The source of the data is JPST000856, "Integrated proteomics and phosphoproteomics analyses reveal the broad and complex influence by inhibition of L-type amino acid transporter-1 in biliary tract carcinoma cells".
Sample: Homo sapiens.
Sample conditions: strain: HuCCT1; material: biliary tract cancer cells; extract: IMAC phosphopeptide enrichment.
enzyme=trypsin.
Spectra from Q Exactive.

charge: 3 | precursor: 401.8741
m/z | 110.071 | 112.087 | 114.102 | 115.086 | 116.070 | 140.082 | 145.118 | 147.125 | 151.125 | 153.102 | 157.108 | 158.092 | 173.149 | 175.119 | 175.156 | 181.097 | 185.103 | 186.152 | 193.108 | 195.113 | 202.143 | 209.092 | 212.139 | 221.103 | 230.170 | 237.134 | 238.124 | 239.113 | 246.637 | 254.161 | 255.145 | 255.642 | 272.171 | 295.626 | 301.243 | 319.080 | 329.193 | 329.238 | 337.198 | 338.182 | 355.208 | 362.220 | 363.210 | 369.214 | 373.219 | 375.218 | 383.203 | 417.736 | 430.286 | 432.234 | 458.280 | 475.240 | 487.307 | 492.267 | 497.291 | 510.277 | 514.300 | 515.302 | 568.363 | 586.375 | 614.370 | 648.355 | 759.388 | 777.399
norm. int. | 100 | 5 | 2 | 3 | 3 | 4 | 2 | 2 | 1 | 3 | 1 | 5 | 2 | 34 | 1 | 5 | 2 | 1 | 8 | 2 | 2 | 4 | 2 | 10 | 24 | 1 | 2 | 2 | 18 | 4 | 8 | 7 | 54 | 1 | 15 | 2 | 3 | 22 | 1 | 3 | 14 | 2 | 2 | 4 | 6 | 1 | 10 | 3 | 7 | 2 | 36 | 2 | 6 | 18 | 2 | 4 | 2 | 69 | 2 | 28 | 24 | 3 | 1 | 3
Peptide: [TMT6plex]-VEGVHT[Phospho]PR
How sure: 0.99
Modifications: a TMT 6/10/11-plex tag on the N-terminus and phosphorylation on T6
Formula: C46[13C]4H84N14[15N]O17P
Bonds covered: 6 of 7
Source protein: Phosphofurin acidic cluster sorting protein 1 (PACS1, Q6VY07)
Protein's organism: Homo sapiens
Precursor neutral mass: 1202.600 Da
Marked peaks: imm(H) at 110.071, imm(R-NH3) at 112.087, y1-H2O at 157.108, y1-NH3 at 158.092, y1 at 175.119, tag ion at 230.170, internal-VH at 237.134, y4-H3PO4^2 at 246.637, y2-H2O at 254.161, y2-NH3 at 255.145, y2 at 272.171, y4^2 at 295.626, a1 at 301.243, internal-HT[Phospho] at 319.080, b1 at 329.238, y3-H3PO4 at 355.208, p-H3PO4^3 at 369.214, b6-H3PO4^2 at 417.736, a2 at 430.286, b2 at 458.280, a3 at 487.307, y4-H3PO4 at 492.267, b3-H2O at 497.291, b3 at 515.302, a4 at 586.375, b4 at 614.370, y6-H3PO4 at 648.355, y7-H3PO4 at 777.399